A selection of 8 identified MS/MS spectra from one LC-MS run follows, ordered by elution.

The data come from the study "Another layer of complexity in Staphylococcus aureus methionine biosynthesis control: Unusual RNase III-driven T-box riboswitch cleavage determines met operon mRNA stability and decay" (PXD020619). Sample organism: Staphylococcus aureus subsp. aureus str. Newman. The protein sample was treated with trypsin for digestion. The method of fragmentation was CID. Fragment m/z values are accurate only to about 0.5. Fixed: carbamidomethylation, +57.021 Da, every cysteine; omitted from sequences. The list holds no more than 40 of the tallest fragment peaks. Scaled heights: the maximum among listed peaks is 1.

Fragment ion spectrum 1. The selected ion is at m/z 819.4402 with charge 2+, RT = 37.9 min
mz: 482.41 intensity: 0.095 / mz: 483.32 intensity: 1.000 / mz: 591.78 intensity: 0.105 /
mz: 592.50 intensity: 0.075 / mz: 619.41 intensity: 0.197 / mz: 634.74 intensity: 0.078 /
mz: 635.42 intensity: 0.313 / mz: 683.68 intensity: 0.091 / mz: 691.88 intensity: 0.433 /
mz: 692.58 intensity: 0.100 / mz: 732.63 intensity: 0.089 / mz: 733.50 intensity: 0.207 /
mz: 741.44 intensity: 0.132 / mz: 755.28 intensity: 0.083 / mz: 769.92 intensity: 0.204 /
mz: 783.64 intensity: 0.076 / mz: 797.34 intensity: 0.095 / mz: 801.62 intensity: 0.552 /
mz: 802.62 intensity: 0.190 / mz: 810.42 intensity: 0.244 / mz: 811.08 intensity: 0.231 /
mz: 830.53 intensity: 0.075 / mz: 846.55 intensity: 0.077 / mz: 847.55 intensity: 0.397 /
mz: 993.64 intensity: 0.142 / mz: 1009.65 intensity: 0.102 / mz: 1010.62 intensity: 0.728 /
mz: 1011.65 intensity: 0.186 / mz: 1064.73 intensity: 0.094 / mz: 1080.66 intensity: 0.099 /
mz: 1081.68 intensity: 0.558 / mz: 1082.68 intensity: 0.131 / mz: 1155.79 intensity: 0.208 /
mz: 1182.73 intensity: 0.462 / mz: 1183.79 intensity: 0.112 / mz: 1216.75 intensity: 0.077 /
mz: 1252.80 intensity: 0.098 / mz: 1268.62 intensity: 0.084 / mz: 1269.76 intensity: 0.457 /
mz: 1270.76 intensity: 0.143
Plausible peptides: {"VGVLSTAYNNK(+8)PNSR(+10)": 0.99}
Peak assignments:
mz: 482.41 intensity: 0.095 label: n/a / mz: 483.32 intensity: 1.000 label: y_4 / mz: 591.78 intensity: 0.105 label: n/a /
mz: 592.50 intensity: 0.075 label: n/a / mz: 619.41 intensity: 0.197 label: y_5 / mz: 634.74 intensity: 0.078 label: n/a /
mz: 635.42 intensity: 0.313 label: y_11++ / mz: 683.68 intensity: 0.091 label: n/a / mz: 691.88 intensity: 0.433 label: y_12++ /
mz: 692.58 intensity: 0.100 label: n/a / mz: 732.63 intensity: 0.089 label: y_13-H2O++ / mz: 733.50 intensity: 0.207 label: y_6 /
mz: 741.44 intensity: 0.132 label: y_13++ / mz: 755.28 intensity: 0.083 label: n/a / mz: 769.92 intensity: 0.204 label: y_14++ /
mz: 783.64 intensity: 0.076 label: n/a / mz: 797.34 intensity: 0.095 label: n/a / mz: 801.62 intensity: 0.552 label: n/a /
mz: 802.62 intensity: 0.190 label: n/a / mz: 810.42 intensity: 0.244 label: prec-H2O++ / mz: 811.08 intensity: 0.231 label: n/a /
mz: 830.53 intensity: 0.075 label: y_7-NH3 / mz: 846.55 intensity: 0.077 label: n/a / mz: 847.55 intensity: 0.397 label: y_7 /
mz: 993.64 intensity: 0.142 label: y_8-NH3 / mz: 1009.65 intensity: 0.102 label: n/a / mz: 1010.62 intensity: 0.728 label: y_8 /
mz: 1011.65 intensity: 0.186 label: y_8 isotope / mz: 1064.73 intensity: 0.094 label: n/a / mz: 1080.66 intensity: 0.099 label: n/a /
mz: 1081.68 intensity: 0.558 label: y_9 / mz: 1082.68 intensity: 0.131 label: y_9 isotope / mz: 1155.79 intensity: 0.208 label: b_11 /
mz: 1182.73 intensity: 0.462 label: y_10 / mz: 1183.79 intensity: 0.112 label: y_10 isotope / mz: 1216.75 intensity: 0.077 label: n/a /
mz: 1252.80 intensity: 0.098 label: b_12 / mz: 1268.62 intensity: 0.084 label: n/a / mz: 1269.76 intensity: 0.457 label: y_11 /
mz: 1270.76 intensity: 0.143 label: y_11 isotope

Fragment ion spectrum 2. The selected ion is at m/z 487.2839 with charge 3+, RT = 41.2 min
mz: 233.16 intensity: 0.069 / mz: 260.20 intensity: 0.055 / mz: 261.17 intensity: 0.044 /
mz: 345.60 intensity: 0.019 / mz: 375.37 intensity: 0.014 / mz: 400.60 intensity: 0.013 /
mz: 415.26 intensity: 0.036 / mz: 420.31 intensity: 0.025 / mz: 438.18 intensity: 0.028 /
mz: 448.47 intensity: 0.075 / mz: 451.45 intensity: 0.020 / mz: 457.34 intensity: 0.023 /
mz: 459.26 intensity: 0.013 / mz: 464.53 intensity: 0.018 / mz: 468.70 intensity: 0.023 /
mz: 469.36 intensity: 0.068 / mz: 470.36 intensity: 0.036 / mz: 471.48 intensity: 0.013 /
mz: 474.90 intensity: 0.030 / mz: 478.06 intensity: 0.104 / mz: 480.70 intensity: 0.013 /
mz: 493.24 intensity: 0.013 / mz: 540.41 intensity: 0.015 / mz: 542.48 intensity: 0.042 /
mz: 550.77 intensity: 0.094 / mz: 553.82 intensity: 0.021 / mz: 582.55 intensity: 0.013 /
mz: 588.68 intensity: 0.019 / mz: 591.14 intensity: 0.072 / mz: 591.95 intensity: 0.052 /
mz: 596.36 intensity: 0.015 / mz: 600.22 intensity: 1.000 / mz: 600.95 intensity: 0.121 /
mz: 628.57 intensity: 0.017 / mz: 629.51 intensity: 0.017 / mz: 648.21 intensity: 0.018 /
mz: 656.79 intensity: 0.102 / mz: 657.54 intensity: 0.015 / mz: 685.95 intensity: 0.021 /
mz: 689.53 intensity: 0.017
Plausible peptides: {"FLVDR(+10)EGNVVK(+8)R(+10)": 0.99}
Peak assignments:
mz: 233.16 intensity: 0.069 label: a_2 / mz: 260.20 intensity: 0.055 label: y_4++ / mz: 261.17 intensity: 0.044 label: n/a /
mz: 345.60 intensity: 0.019 label: n/a / mz: 375.37 intensity: 0.014 label: n/a / mz: 400.60 intensity: 0.013 label: n/a /
mz: 415.26 intensity: 0.036 label: n/a / mz: 420.31 intensity: 0.025 label: y_3 / mz: 438.18 intensity: 0.028 label: n/a /
mz: 448.47 intensity: 0.075 label: n/a / mz: 451.45 intensity: 0.020 label: n/a / mz: 457.34 intensity: 0.023 label: b_4-H2O /
mz: 459.26 intensity: 0.013 label: n/a / mz: 464.53 intensity: 0.018 label: n/a / mz: 468.70 intensity: 0.023 label: n/a /
mz: 469.36 intensity: 0.068 label: n/a / mz: 470.36 intensity: 0.036 label: n/a / mz: 471.48 intensity: 0.013 label: n/a /
mz: 474.90 intensity: 0.030 label: n/a / mz: 478.06 intensity: 0.104 label: n/a / mz: 480.70 intensity: 0.013 label: n/a /
mz: 493.24 intensity: 0.013 label: n/a / mz: 540.41 intensity: 0.015 label: n/a / mz: 542.48 intensity: 0.042 label: n/a /
mz: 550.77 intensity: 0.094 label: y_9++ / mz: 553.82 intensity: 0.021 label: n/a / mz: 582.55 intensity: 0.013 label: n/a /
mz: 588.68 intensity: 0.019 label: n/a / mz: 591.14 intensity: 0.072 label: n/a / mz: 591.95 intensity: 0.052 label: n/a /
mz: 596.36 intensity: 0.015 label: n/a / mz: 600.22 intensity: 1.000 label: y_10++ / mz: 600.95 intensity: 0.121 label: n/a /
mz: 628.57 intensity: 0.017 label: n/a / mz: 629.51 intensity: 0.017 label: n/a / mz: 648.21 intensity: 0.018 label: n/a /
mz: 656.79 intensity: 0.102 label: y_11++ / mz: 657.54 intensity: 0.015 label: n/a / mz: 685.95 intensity: 0.021 label: n/a /
mz: 689.53 intensity: 0.017 label: n/a

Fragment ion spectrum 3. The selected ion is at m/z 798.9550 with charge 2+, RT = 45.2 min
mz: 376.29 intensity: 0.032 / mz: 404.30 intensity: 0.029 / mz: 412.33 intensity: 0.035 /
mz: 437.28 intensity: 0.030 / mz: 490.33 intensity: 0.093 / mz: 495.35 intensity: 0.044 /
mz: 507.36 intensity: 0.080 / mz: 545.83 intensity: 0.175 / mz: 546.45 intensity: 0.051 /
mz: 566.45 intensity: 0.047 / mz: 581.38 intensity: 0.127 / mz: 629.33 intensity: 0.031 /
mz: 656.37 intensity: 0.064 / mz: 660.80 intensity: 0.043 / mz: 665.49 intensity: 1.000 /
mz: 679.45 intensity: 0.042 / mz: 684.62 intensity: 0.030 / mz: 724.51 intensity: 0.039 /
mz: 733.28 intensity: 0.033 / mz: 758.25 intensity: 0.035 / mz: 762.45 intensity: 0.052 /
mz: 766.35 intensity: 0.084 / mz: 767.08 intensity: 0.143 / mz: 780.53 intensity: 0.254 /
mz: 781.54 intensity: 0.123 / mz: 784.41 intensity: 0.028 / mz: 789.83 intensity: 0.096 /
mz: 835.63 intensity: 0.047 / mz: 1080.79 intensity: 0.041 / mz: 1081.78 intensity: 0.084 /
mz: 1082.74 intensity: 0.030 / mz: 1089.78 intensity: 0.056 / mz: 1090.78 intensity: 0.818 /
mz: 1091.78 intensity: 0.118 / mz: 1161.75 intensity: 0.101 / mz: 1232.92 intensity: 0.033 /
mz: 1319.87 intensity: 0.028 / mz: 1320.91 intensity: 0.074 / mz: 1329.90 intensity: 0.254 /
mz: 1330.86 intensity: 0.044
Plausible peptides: {"MK(+8)PAAPGTGVIAGGPVR(+10)": 0.99}
Peak assignments:
mz: 376.29 intensity: 0.032 label: n/a / mz: 404.30 intensity: 0.029 label: n/a / mz: 412.33 intensity: 0.035 label: n/a /
mz: 437.28 intensity: 0.030 label: n/a / mz: 490.33 intensity: 0.093 label: b_5-NH3 / mz: 495.35 intensity: 0.044 label: y_5 /
mz: 507.36 intensity: 0.080 label: b_5 / mz: 545.83 intensity: 0.175 label: y_12++ / mz: 546.45 intensity: 0.051 label: n/a /
mz: 566.45 intensity: 0.047 label: y_6 / mz: 581.38 intensity: 0.127 label: y_13++ / mz: 629.33 intensity: 0.031 label: n/a /
mz: 656.37 intensity: 0.064 label: n/a / mz: 660.80 intensity: 0.043 label: n/a / mz: 665.49 intensity: 1.000 label: y_15++ /
mz: 679.45 intensity: 0.042 label: y_7 / mz: 684.62 intensity: 0.030 label: n/a / mz: 724.51 intensity: 0.039 label: y_16-H2O++ /
mz: 733.28 intensity: 0.033 label: n/a / mz: 758.25 intensity: 0.035 label: n/a / mz: 762.45 intensity: 0.052 label: b_8 /
mz: 766.35 intensity: 0.084 label: n/a / mz: 767.08 intensity: 0.143 label: n/a / mz: 780.53 intensity: 0.254 label: n/a /
mz: 781.54 intensity: 0.123 label: n/a / mz: 784.41 intensity: 0.028 label: n/a / mz: 789.83 intensity: 0.096 label: prec-H2O++ /
mz: 835.63 intensity: 0.047 label: y_9 / mz: 1080.79 intensity: 0.041 label: n/a / mz: 1081.78 intensity: 0.084 label: n/a /
mz: 1082.74 intensity: 0.030 label: n/a / mz: 1089.78 intensity: 0.056 label: n/a / mz: 1090.78 intensity: 0.818 label: y_12 /
mz: 1091.78 intensity: 0.118 label: y_12 isotope / mz: 1161.75 intensity: 0.101 label: y_13 / mz: 1232.92 intensity: 0.033 label: y_14 /
mz: 1319.87 intensity: 0.028 label: n/a / mz: 1320.91 intensity: 0.074 label: n/a / mz: 1329.90 intensity: 0.254 label: y_15 /
mz: 1330.86 intensity: 0.044 label: y_15 isotope

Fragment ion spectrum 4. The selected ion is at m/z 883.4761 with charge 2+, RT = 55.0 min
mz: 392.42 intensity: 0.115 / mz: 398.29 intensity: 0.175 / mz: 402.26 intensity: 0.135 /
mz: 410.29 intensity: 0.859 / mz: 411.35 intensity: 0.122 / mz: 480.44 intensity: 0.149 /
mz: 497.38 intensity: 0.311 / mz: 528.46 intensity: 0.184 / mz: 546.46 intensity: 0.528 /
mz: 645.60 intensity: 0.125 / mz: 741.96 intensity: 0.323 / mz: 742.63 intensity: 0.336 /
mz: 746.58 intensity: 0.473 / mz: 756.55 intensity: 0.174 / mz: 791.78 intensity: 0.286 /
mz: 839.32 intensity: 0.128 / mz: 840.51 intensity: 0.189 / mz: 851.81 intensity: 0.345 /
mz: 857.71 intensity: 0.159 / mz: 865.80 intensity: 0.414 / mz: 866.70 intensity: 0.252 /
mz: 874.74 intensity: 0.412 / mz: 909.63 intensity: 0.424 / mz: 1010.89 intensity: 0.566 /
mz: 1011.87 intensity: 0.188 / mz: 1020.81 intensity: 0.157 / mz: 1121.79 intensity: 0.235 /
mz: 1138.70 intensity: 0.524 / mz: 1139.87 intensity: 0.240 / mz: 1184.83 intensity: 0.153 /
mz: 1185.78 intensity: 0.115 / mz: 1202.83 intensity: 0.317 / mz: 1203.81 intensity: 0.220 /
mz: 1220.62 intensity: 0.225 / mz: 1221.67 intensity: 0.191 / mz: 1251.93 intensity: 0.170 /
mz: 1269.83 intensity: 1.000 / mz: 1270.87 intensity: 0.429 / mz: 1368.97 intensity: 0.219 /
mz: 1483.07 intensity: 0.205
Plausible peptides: {"SPVNVMQTYTVK(+8)PGTK(+8)": 0.99}
Peak assignments:
mz: 392.42 intensity: 0.115 label: y_4-H2O / mz: 398.29 intensity: 0.175 label: b_4 / mz: 402.26 intensity: 0.135 label: n/a /
mz: 410.29 intensity: 0.859 label: y_4 / mz: 411.35 intensity: 0.122 label: y_4 isotope / mz: 480.44 intensity: 0.149 label: b_5-NH3 /
mz: 497.38 intensity: 0.311 label: b_5 / mz: 528.46 intensity: 0.184 label: y_5-H2O / mz: 546.46 intensity: 0.528 label: y_5 /
mz: 645.60 intensity: 0.125 label: y_6 / mz: 741.96 intensity: 0.323 label: y_13++ / mz: 742.63 intensity: 0.336 label: n/a /
mz: 746.58 intensity: 0.473 label: y_7 / mz: 756.55 intensity: 0.174 label: b_7 / mz: 791.78 intensity: 0.286 label: y_14++ /
mz: 839.32 intensity: 0.128 label: n/a / mz: 840.51 intensity: 0.189 label: b_8-NH3 / mz: 851.81 intensity: 0.345 label: n/a /
mz: 857.71 intensity: 0.159 label: n/a / mz: 865.80 intensity: 0.414 label: n/a / mz: 866.70 intensity: 0.252 label: n/a /
mz: 874.74 intensity: 0.412 label: prec-H2O++ / mz: 909.63 intensity: 0.424 label: y_8 / mz: 1010.89 intensity: 0.566 label: n/a /
mz: 1011.87 intensity: 0.188 label: n/a / mz: 1020.81 intensity: 0.157 label: n/a / mz: 1121.79 intensity: 0.235 label: y_10-NH3 or b_10 /
mz: 1138.70 intensity: 0.524 label: y_10 / mz: 1139.87 intensity: 0.240 label: y_10 isotope / mz: 1184.83 intensity: 0.153 label: n/a /
mz: 1185.78 intensity: 0.115 label: n/a / mz: 1202.83 intensity: 0.317 label: n/a / mz: 1203.81 intensity: 0.220 label: n/a /
mz: 1220.62 intensity: 0.225 label: b_11 / mz: 1221.67 intensity: 0.191 label: b_11 isotope / mz: 1251.93 intensity: 0.170 label: n/a /
mz: 1269.83 intensity: 1.000 label: y_11 / mz: 1270.87 intensity: 0.429 label: y_11 isotope / mz: 1368.97 intensity: 0.219 label: y_12 /
mz: 1483.07 intensity: 0.205 label: n/a

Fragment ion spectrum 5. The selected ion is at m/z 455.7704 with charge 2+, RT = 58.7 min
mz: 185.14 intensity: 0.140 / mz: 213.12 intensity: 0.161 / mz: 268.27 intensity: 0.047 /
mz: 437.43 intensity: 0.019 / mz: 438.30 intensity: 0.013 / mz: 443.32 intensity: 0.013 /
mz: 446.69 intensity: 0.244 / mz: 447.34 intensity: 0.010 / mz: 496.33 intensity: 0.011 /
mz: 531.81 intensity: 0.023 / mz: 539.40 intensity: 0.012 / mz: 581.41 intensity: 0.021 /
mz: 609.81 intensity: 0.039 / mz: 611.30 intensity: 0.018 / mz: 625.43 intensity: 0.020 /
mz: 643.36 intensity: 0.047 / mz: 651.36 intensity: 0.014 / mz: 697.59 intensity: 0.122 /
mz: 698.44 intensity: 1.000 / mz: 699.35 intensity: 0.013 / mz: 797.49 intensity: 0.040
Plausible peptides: {"IVSDLDLK(+8)": 0.99}
Peak assignments:
mz: 185.14 intensity: 0.140 label: a_2 / mz: 213.12 intensity: 0.161 label: b_2 / mz: 268.27 intensity: 0.047 label: y_2 /
mz: 437.43 intensity: 0.019 label: n/a / mz: 438.30 intensity: 0.013 label: n/a / mz: 443.32 intensity: 0.013 label: n/a /
mz: 446.69 intensity: 0.244 label: prec-H2O++ / mz: 447.34 intensity: 0.010 label: n/a / mz: 496.33 intensity: 0.011 label: n/a /
mz: 531.81 intensity: 0.023 label: n/a / mz: 539.40 intensity: 0.012 label: n/a / mz: 581.41 intensity: 0.021 label: n/a /
mz: 609.81 intensity: 0.039 label: n/a / mz: 611.30 intensity: 0.018 label: n/a / mz: 625.43 intensity: 0.020 label: n/a /
mz: 643.36 intensity: 0.047 label: b_6 / mz: 651.36 intensity: 0.014 label: n/a / mz: 697.59 intensity: 0.122 label: n/a /
mz: 698.44 intensity: 1.000 label: y_6 / mz: 699.35 intensity: 0.013 label: y_6 isotope / mz: 797.49 intensity: 0.040 label: y_7

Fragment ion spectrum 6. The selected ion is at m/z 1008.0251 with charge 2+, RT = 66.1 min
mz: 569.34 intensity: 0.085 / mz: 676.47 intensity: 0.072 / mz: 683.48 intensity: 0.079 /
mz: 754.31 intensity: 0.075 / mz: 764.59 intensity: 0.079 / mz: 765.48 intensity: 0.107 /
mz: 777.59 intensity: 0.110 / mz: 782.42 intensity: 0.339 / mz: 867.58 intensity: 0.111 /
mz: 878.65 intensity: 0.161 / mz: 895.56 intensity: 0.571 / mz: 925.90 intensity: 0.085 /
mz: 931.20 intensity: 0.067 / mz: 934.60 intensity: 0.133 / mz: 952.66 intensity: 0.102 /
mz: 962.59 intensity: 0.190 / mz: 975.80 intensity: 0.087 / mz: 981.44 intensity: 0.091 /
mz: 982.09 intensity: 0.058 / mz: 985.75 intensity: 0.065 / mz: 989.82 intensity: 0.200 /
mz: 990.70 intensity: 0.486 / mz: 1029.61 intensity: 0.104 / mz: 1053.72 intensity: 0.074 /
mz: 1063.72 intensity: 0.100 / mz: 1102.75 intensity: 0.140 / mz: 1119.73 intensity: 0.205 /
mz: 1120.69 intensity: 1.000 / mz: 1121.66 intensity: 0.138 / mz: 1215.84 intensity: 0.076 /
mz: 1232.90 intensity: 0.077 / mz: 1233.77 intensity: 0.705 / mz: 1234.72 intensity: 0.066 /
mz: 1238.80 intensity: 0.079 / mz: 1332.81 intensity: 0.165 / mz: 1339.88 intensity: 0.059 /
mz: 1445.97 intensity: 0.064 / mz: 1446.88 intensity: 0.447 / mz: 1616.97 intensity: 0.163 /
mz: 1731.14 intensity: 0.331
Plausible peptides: {"FHNGINVIGTGQTYTSGIK(+8)": 0.99}
Peak assignments:
mz: 569.34 intensity: 0.085 label: b_5 / mz: 676.47 intensity: 0.072 label: y_6 / mz: 683.48 intensity: 0.079 label: b_6 /
mz: 754.31 intensity: 0.075 label: n/a / mz: 764.59 intensity: 0.079 label: b_7-H2O / mz: 765.48 intensity: 0.107 label: b_7-NH3 /
mz: 777.59 intensity: 0.110 label: y_7 / mz: 782.42 intensity: 0.339 label: b_7 / mz: 867.58 intensity: 0.111 label: a_8 /
mz: 878.65 intensity: 0.161 label: b_8-NH3 / mz: 895.56 intensity: 0.571 label: b_8 / mz: 925.90 intensity: 0.085 label: n/a /
mz: 931.20 intensity: 0.067 label: b_18++ / mz: 934.60 intensity: 0.133 label: b_9-H2O or y_18++ / mz: 952.66 intensity: 0.102 label: b_9 /
mz: 962.59 intensity: 0.190 label: y_9 / mz: 975.80 intensity: 0.087 label: n/a / mz: 981.44 intensity: 0.091 label: n/a /
mz: 982.09 intensity: 0.058 label: n/a / mz: 985.75 intensity: 0.065 label: n/a / mz: 989.82 intensity: 0.200 label: n/a /
mz: 990.70 intensity: 0.486 label: n/a / mz: 1029.61 intensity: 0.104 label: n/a / mz: 1053.72 intensity: 0.074 label: b_10 /
mz: 1063.72 intensity: 0.100 label: y_10 / mz: 1102.75 intensity: 0.140 label: y_11-H2O / mz: 1119.73 intensity: 0.205 label: n/a /
mz: 1120.69 intensity: 1.000 label: y_11 / mz: 1121.66 intensity: 0.138 label: y_11 isotope / mz: 1215.84 intensity: 0.076 label: y_12-H2O /
mz: 1232.90 intensity: 0.077 label: n/a / mz: 1233.77 intensity: 0.705 label: y_12 / mz: 1234.72 intensity: 0.066 label: y_12 isotope /
mz: 1238.80 intensity: 0.079 label: b_12 / mz: 1332.81 intensity: 0.165 label: y_13 / mz: 1339.88 intensity: 0.059 label: b_13 /
mz: 1445.97 intensity: 0.064 label: n/a / mz: 1446.88 intensity: 0.447 label: y_14 / mz: 1616.97 intensity: 0.163 label: y_16 /
mz: 1731.14 intensity: 0.331 label: y_17

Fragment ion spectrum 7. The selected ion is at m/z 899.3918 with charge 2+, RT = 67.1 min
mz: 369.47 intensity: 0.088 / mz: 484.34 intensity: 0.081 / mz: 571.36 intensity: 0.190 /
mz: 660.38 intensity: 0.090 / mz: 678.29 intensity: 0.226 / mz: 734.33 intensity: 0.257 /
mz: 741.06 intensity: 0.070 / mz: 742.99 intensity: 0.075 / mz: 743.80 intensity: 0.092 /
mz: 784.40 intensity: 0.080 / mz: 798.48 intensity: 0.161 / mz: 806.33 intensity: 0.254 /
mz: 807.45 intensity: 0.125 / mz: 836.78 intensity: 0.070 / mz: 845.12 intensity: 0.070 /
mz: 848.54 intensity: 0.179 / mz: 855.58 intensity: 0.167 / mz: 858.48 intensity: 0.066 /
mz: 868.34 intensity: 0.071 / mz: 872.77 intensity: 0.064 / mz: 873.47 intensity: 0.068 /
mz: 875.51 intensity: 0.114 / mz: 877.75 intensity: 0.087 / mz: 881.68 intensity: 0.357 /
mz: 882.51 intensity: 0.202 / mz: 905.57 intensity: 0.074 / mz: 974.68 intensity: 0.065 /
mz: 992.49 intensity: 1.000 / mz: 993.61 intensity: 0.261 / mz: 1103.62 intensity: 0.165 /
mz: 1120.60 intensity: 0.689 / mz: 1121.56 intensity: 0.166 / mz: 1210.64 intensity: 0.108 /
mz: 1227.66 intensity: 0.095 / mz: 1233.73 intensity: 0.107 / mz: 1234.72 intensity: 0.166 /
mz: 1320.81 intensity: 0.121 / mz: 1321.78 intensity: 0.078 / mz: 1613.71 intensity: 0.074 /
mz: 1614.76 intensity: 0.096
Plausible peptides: {"MADCSLQSGNYSDAIR(+10)": 0.99}
Peak assignments:
mz: 369.47 intensity: 0.088 label: y_3 / mz: 484.34 intensity: 0.081 label: y_4 / mz: 571.36 intensity: 0.190 label: y_5 /
mz: 660.38 intensity: 0.090 label: b_6-H2O / mz: 678.29 intensity: 0.226 label: b_6 / mz: 734.33 intensity: 0.257 label: y_6 /
mz: 741.06 intensity: 0.070 label: y_13++ / mz: 742.99 intensity: 0.075 label: n/a / mz: 743.80 intensity: 0.092 label: n/a /
mz: 784.40 intensity: 0.080 label: n/a / mz: 798.48 intensity: 0.161 label: y_14++ / mz: 806.33 intensity: 0.254 label: b_7 /
mz: 807.45 intensity: 0.125 label: b_7 isotope / mz: 836.78 intensity: 0.070 label: n/a / mz: 845.12 intensity: 0.070 label: n/a /
mz: 848.54 intensity: 0.179 label: y_7 / mz: 855.58 intensity: 0.167 label: n/a / mz: 858.48 intensity: 0.066 label: n/a /
mz: 868.34 intensity: 0.071 label: n/a / mz: 872.77 intensity: 0.064 label: n/a / mz: 873.47 intensity: 0.068 label: n/a /
mz: 875.51 intensity: 0.114 label: b_8-H2O / mz: 877.75 intensity: 0.087 label: n/a / mz: 881.68 intensity: 0.357 label: n/a /
mz: 882.51 intensity: 0.202 label: n/a / mz: 905.57 intensity: 0.074 label: y_8 / mz: 974.68 intensity: 0.065 label: y_9-H2O /
mz: 992.49 intensity: 1.000 label: y_9 / mz: 993.61 intensity: 0.261 label: y_9 isotope / mz: 1103.62 intensity: 0.165 label: y_10-NH3 /
mz: 1120.60 intensity: 0.689 label: y_10 / mz: 1121.56 intensity: 0.166 label: y_10 isotope / mz: 1210.64 intensity: 0.108 label: b_11-NH3 /
mz: 1227.66 intensity: 0.095 label: b_11 / mz: 1233.73 intensity: 0.107 label: y_11 / mz: 1234.72 intensity: 0.166 label: n/a /
mz: 1320.81 intensity: 0.121 label: y_12 / mz: 1321.78 intensity: 0.078 label: y_12 isotope / mz: 1613.71 intensity: 0.074 label: b_15 /
mz: 1614.76 intensity: 0.096 label: n/a

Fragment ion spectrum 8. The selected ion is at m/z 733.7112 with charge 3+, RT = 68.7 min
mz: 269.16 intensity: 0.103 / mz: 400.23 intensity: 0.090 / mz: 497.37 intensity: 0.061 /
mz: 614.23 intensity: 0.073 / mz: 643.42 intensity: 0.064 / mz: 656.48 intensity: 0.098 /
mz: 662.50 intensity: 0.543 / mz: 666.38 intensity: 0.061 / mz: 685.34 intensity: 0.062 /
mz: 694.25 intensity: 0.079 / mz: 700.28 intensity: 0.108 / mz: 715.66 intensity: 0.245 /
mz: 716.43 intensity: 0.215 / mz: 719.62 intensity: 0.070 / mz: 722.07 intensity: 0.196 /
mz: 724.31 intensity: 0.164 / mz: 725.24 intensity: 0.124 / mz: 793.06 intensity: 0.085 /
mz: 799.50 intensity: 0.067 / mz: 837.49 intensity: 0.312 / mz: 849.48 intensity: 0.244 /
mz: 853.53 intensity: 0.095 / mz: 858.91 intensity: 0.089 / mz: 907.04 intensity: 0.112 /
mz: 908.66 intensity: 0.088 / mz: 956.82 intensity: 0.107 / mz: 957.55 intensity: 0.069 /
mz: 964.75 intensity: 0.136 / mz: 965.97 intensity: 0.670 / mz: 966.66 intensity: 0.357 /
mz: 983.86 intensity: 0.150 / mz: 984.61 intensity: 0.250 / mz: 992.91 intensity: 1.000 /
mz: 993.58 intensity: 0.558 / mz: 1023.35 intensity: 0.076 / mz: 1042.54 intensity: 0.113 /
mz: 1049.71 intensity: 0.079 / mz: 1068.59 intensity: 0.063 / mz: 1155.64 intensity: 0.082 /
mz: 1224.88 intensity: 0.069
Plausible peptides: {"TLGDDIK(+8)EK(+8)DSQLNEIDNK(+8)": 0.99}
Peak assignments:
mz: 269.16 intensity: 0.103 label: y_2 / mz: 400.23 intensity: 0.090 label: n/a / mz: 497.37 intensity: 0.061 label: y_4 /
mz: 614.23 intensity: 0.073 label: n/a / mz: 643.42 intensity: 0.064 label: y_16+++ / mz: 656.48 intensity: 0.098 label: n/a /
mz: 662.50 intensity: 0.543 label: y_17+++ / mz: 666.38 intensity: 0.061 label: n/a / mz: 685.34 intensity: 0.062 label: n/a /
mz: 694.25 intensity: 0.079 label: n/a / mz: 700.28 intensity: 0.108 label: y_18+++ / mz: 715.66 intensity: 0.245 label: n/a /
mz: 716.43 intensity: 0.215 label: n/a / mz: 719.62 intensity: 0.070 label: n/a / mz: 722.07 intensity: 0.196 label: n/a /
mz: 724.31 intensity: 0.164 label: n/a / mz: 725.24 intensity: 0.124 label: n/a / mz: 793.06 intensity: 0.085 label: y_13++ /
mz: 799.50 intensity: 0.067 label: n/a / mz: 837.49 intensity: 0.312 label: n/a / mz: 849.48 intensity: 0.244 label: y_14++ /
mz: 853.53 intensity: 0.095 label: y_7 / mz: 858.91 intensity: 0.089 label: n/a / mz: 907.04 intensity: 0.112 label: y_15++ /
mz: 908.66 intensity: 0.088 label: b_16++ / mz: 956.82 intensity: 0.107 label: n/a / mz: 957.55 intensity: 0.069 label: n/a /
mz: 964.75 intensity: 0.136 label: y_16++ / mz: 965.97 intensity: 0.670 label: b_17++ / mz: 966.66 intensity: 0.357 label: n/a /
mz: 983.86 intensity: 0.150 label: n/a / mz: 984.61 intensity: 0.250 label: n/a / mz: 992.91 intensity: 1.000 label: y_17++ /
mz: 993.58 intensity: 0.558 label: n/a / mz: 1023.35 intensity: 0.076 label: b_18++ / mz: 1042.54 intensity: 0.113 label: n/a /
mz: 1049.71 intensity: 0.079 label: y_18++ / mz: 1068.59 intensity: 0.063 label: y_9 / mz: 1155.64 intensity: 0.082 label: n/a /
mz: 1224.88 intensity: 0.069 label: n/a